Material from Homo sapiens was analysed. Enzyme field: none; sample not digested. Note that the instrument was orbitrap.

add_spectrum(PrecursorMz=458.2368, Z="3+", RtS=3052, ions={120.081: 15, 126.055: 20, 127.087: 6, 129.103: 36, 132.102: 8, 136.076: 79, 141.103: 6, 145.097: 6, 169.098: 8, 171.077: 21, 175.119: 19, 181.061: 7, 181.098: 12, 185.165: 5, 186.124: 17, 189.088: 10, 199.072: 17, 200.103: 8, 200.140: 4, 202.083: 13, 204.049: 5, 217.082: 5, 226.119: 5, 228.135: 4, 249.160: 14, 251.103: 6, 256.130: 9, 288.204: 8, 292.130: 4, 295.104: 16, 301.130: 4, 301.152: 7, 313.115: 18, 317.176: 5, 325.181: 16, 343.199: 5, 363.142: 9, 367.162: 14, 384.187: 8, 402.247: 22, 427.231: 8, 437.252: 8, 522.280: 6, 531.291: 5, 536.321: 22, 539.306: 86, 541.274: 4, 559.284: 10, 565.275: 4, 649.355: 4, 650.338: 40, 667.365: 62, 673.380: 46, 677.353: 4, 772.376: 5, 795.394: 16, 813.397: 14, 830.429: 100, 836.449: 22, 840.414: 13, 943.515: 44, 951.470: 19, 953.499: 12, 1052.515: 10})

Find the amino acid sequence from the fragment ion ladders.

Taking the precursor at m/z 458.2368 with its charge of 3+, we get a neutral mass of 1371.689 Da.

y series read C-terminus first; origin at water plus a proton (19.018):
y1 175.119: +156.101 = R
y2 288.204: +113.085 = L/I
y3 402.247: +114.043 = N
y4 539.306: +137.059 = H
y5 667.365: +128.059 = Q
y6 830.429: +163.064 = Y
y7 943.515: +113.086 = L/I
Remainder from the last y ion to MH+: 429.18 = a gap that this step does not resolve

From these steps alone: [gap 429.18]LYQHNLR. Read L as L or I.

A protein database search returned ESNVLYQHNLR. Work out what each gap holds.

Gap 429.18 -> ESNV (429.186)
The whole peptide comes to 1371.690 Da, against 1371.689 measured.

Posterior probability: 99%
Fragment ions: y6 (830.429), y4 (539.306), immonium Y (136.076), y5 (667.365), y7 (943.515), y5-17 (650.338), y3 (402.247), y1 (175.119), b3-18 (313.115), b2-18 (199.072), y6-17 (813.397), SN internal (202.083), a2 (189.088), y2 (288.204), SNV internal (301.152), y4-17 (522.280), b2 (217.082), YQ internal (292.130), NL-28 internal (200.140), NL internal (228.135)